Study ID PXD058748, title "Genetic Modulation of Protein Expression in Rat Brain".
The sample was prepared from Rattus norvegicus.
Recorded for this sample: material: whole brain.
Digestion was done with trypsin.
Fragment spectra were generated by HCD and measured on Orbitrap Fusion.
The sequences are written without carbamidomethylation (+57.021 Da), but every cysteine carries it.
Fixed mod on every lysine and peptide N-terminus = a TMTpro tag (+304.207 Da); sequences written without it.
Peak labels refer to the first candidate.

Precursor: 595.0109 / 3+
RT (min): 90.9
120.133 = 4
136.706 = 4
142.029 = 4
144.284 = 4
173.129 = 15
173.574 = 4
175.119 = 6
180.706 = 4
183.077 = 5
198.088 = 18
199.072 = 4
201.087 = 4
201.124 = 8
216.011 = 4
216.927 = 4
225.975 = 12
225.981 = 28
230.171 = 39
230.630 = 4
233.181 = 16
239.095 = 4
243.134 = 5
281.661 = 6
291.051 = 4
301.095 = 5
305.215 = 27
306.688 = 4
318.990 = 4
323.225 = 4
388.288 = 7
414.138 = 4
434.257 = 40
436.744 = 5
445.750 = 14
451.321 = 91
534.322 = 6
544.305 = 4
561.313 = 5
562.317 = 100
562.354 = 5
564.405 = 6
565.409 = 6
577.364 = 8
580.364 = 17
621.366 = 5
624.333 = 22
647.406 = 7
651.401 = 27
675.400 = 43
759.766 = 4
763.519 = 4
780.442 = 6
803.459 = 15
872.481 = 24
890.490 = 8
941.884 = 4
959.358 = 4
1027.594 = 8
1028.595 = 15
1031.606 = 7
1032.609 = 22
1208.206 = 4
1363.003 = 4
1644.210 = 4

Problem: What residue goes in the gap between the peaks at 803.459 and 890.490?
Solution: The gap amounts to 87.031; the matching residue is serine (S) at residue mass 87.032.

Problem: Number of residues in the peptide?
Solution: 10 amino acid residues.

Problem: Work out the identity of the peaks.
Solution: y1 +K at 451.321, y2 +E at 580.364, y3 +A at 651.401, y4 +E at 780.442, b1 +E at 434.257, b2 +Q at 562.317, b3 +I at 675.400, b4 +Q at 803.459, b5 +S at 890.490, y2-H2O at 562.354, b2-H2O at 544.305, b5-H2O at 872.481, a2 at 534.322, a3 at 647.406, int. SL-CO at 173.129, int. EA-H2O at 183.077, int. EA at 201.087, int. SL at 201.124, int. LE at 243.134, tag ion at 305.215

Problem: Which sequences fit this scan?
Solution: EQIQSLEAEK - confident

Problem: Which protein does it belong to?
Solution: Serine--tRNA ligase, mitochondrial (Sars2, D3ZM09), residues 101 to 110.

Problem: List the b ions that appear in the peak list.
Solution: b1, b2, b3, b4 and b5.

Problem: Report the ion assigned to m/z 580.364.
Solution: The identity of the m/z 580.364 peak is y2: the last 2 residues (EK), charge 1+.